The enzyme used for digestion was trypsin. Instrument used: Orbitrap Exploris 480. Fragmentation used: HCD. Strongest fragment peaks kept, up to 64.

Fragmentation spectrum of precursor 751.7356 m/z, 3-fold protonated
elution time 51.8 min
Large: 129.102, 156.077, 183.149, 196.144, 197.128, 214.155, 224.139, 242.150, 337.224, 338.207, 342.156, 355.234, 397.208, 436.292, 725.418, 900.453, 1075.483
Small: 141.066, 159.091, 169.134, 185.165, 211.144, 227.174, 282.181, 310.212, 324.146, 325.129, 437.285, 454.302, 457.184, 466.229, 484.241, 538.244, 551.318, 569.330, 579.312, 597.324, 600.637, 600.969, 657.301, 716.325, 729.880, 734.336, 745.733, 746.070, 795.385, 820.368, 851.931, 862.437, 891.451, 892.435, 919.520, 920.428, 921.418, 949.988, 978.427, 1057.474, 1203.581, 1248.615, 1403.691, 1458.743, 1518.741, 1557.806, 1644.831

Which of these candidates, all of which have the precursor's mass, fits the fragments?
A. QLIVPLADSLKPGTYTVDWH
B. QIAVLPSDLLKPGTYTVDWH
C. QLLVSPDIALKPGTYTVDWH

A
Totals of matched b and y ions: 19 for A, 11 for B and 15 for C.

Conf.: confident
Peak labels:
- y1, 156.077
- y2, 342.156
- y3, 457.184
- y5, 657.301
- y6, 820.368
- y7, 921.418
- y8, 978.427
- y9, 1075.483
- y9(2+), 538.244
- y10, 1203.581
- y12, 1403.691
- y13, 1518.741
- y14(2+), 795.385
- y15(2+), 851.931
- y16(2+), 900.453
- y17(2+), 949.988
- b2, 242.150
- b3, 355.234
- b4, 454.302
- y2-18, 324.146
- y9-18, 1057.474
- y16-18(2+), 891.451
- b2-18, 224.139
- b3-18, 337.224
- b3-17, 338.207
- b4-18, 436.292
- b9-18, 919.520
- a2, 214.155
- parent-18(3+), 745.733
- parent-17(3+), 746.070
- int. VP-28, 169.134
- int. PL-28, 183.149
- int. VP, 197.128
- int. PL, 211.144
- int. LI, 227.174
- int. PLA, 282.181
- int. IVP, 310.212
- int. PLAD, 397.208
- int. PLADS, 484.241
- int. PLADSL, 597.324
- Imm-W, 159.091